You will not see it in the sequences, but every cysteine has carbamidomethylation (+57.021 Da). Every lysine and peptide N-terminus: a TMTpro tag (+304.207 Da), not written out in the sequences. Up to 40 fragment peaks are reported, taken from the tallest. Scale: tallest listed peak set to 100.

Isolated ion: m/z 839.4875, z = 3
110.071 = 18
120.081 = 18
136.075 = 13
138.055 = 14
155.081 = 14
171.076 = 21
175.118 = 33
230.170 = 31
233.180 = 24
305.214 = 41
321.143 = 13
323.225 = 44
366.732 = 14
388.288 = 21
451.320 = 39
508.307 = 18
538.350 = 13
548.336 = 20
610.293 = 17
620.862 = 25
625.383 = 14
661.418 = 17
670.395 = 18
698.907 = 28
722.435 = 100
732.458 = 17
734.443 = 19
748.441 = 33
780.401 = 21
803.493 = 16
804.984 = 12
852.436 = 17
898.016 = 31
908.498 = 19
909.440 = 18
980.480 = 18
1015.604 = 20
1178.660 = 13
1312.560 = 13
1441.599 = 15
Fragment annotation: y(1) +K at 451.320 | y(2) +S at 538.350 | y(3) +S at 625.383 | y(4) +P at 722.435 | y(6) +AD at 908.498 | b(3) +DYK at 1015.604 | b(3)++ at 508.307 | b(5)++ +PQ at 620.862 | b(6)++ +V at 670.395 | b(7)++ +G at 698.907 | b(8)++ +V at 748.441 | b(9)++ +I at 804.984 | b(11)++ +AD at 898.016 | immonium Y at 136.075 | cleaved tag at 305.214
Peptide: DYKPQVGVIADPSSK
Assignment confidence: 99%
Modifications: only the fixed ones
Molecular formula: C95[13C]21H189N21[15N]6O33
Explained intensity: 47%
Taxon: Homo sapiens
Neutral mass: 2515.441 Da

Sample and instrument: Sample origin: Homo sapiens. Protease: trypsin. The measurements used Orbitrap Exploris 480 as the mass spectrometer and HCD for fragmentation.